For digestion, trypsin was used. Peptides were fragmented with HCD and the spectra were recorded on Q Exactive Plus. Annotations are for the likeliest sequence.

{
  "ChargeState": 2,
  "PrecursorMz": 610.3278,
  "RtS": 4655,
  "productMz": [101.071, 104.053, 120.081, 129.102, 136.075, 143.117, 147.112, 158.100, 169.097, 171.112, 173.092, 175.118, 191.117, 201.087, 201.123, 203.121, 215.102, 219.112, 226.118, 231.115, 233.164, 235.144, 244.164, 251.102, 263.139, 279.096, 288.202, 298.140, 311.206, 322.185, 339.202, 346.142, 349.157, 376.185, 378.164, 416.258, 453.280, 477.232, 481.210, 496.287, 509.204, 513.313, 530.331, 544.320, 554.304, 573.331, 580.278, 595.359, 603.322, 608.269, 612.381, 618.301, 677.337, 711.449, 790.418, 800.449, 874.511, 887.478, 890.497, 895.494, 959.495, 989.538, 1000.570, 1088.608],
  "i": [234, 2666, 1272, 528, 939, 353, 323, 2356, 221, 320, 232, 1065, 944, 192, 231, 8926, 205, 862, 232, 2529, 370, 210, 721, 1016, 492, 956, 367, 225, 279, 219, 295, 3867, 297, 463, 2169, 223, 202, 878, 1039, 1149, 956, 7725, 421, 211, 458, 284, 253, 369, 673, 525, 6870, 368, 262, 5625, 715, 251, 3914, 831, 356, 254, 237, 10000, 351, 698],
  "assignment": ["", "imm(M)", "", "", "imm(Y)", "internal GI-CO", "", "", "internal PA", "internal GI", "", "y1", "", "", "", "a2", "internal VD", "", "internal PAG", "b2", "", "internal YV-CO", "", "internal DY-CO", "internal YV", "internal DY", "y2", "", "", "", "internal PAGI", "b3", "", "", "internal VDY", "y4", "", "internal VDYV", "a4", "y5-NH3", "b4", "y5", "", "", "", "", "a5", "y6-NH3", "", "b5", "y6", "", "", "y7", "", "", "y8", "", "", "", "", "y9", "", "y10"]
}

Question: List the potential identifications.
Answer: MVDYVVPAGIR
P(correct): 0.99

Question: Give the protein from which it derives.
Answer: 2,3,4,5-tetrahydropyridine-2,6-dicarboxylate N-succinyltransferase (dapD, Q9KPN7), residues 172 to 182.

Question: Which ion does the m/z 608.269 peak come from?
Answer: It is b5 at m/z 608.269: the first 5 residues (MVDYV), charge 1+.

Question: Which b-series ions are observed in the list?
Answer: b2, b3, b4 and b5.

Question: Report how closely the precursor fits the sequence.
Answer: Taking 610.3288 as the calculated m/z, the error equals -1.7 ppm.